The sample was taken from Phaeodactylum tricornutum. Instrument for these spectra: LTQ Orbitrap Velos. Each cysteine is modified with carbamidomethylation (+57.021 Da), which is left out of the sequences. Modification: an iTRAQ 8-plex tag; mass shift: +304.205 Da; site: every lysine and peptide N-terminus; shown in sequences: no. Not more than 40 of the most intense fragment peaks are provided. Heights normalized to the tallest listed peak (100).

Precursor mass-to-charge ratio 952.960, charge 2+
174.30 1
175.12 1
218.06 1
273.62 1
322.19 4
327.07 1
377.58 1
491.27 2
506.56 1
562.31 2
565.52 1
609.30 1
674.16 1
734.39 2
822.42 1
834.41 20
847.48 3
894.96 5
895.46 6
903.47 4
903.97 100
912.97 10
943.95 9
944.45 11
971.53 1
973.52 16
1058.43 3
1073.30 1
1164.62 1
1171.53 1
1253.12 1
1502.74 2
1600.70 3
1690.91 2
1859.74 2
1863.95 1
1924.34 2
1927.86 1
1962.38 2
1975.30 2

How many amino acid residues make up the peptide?
Peptide length = 15 residues.

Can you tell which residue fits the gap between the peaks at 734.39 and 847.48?
The residue mass of leucine or isoleucine (L/I) is 113.08, which matches the gap of 113.09.

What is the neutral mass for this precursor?
(m/z − 1.00728) × 2 = 1903.905 Da.

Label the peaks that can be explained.
y_1: 175.12
y_2: 322.19
y_5: 609.30
y_7: 834.41
y_9: 1058.43
y_10: 1171.53
b_2: 491.27
b_3: 562.31
b_5: 734.39
b_6: 847.48
b_8-H3PO4: 973.52
parent-H3PO4 2+: 903.97
parent-H2O 2+: 943.95
parent-NH3 2+: 944.45

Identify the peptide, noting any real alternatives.
GEATALGS[+79.9663]PQASEFR (0.99)

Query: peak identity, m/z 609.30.
You are looking at y_5 at m/z 609.30, which corresponds to the last 5 residues (ASEFR), charge 1+.

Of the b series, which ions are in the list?
b2, b3, b5 and b6.